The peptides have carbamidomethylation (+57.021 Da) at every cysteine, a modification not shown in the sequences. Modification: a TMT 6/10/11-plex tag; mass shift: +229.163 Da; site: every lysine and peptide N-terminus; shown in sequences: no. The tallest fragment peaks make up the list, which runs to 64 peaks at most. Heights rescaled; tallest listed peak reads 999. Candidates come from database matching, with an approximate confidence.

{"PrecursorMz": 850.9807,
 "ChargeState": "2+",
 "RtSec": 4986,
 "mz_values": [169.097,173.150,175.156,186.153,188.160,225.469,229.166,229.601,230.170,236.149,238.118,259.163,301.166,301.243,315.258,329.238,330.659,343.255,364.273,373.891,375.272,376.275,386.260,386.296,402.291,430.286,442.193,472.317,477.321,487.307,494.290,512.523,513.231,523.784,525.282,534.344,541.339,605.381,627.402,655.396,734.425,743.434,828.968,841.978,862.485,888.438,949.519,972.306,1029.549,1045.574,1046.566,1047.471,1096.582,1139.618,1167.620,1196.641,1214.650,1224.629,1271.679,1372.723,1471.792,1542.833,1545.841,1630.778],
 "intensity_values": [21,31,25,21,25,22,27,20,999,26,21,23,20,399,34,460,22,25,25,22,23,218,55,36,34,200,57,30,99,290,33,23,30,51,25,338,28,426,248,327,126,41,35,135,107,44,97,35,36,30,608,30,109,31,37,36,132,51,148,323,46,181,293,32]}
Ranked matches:
  VTGPAPSQEAGTK (prob. 0.99)
Chemical formula: C68[13C]8H127N17[15N]2O24; Calculated mass: 1699.9510 Da; Precursor error: -2.5 ppm; Share of listed intensity explained: 81%; Cleavages seen: 11 of 12; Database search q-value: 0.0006; Precursor neutral mass: 1699.947 Da; Order taken from the database: P4-A5
Peak annotations: 376.28 = y1, 477.32 = y2, 534.34 = y3, 605.38 = y4, 734.43 = y5, 862.49 = y6, 949.52 = y7, 1046.57 = y8, 523.78 = y8 2+, 1214.65 = y10, 1271.68 = y11, 1372.72 = y12, 329.24 = b1, 430.29 = b2, 487.31 = b3, 655.40 = b5, 1096.58 = b9, 1167.62 = b10, 1224.63 = b11, 1196.64 = y10-H2O, 301.24 = a1, 402.29 = a2, 627.40 = a5, 1139.62 = a10, 841.98 = p-H2O 2+, 169.10 = int PA, 442.19 = int PSQE, 513.23 = int PSQEA, 230.17 = tag ion

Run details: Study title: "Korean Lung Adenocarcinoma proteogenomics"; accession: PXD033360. The sample was taken from Homo sapiens. Conditions of this sample: material: lung tissue; clinical group: never-smoker lung adenocarcinoma without EGFR or ALK alteration; extract: tryptic peptides, high-pH reversed-phase fraction, global proteome; fraction: 12. The peptides result from digestion with trypsin. Fragmentation was carried out by HCD, with Q Exactive as the instrument.